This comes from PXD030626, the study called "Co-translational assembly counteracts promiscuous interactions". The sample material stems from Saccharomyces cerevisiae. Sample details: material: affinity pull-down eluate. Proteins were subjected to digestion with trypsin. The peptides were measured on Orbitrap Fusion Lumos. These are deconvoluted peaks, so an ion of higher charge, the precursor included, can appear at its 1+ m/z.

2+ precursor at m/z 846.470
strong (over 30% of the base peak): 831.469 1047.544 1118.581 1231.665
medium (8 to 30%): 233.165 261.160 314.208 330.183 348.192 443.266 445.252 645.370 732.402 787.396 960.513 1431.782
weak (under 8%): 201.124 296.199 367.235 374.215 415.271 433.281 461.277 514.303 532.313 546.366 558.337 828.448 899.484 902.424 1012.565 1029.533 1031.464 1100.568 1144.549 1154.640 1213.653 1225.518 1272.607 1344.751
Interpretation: FLSLLASEVSSIAQAR [confident]
Molecular formula: C75H126N20O24
Share of listed intensity explained: 86%
Cleavages seen: 12 of 15
Order not fixed by the main ion series: F1-L2, Q14-R16
Matched peaks: 1118.581 y_11 | 1047.544 y_10 | 1231.665 y_12 | 831.469 y_8 | 732.402 y_7 | 960.513 y_9 | 330.183 b_3-H2O | 1431.782 y_14 | 348.192 b_3 | 443.266 b_4-H2O | 233.165 a_2 | 261.160 b_2 | 645.370 y_6 | 445.252 y_4 | 314.208 int. LSL | 1344.751 y_13 | 296.199 int. LSL-H2O | 461.277 b_4 | 1100.568 y_11-H2O | 201.124 int. LS | 433.281 a_4 | 1029.533 y_10-H2O | 1213.653 y_12-H2O | 374.215 y_3 | 558.337 y_5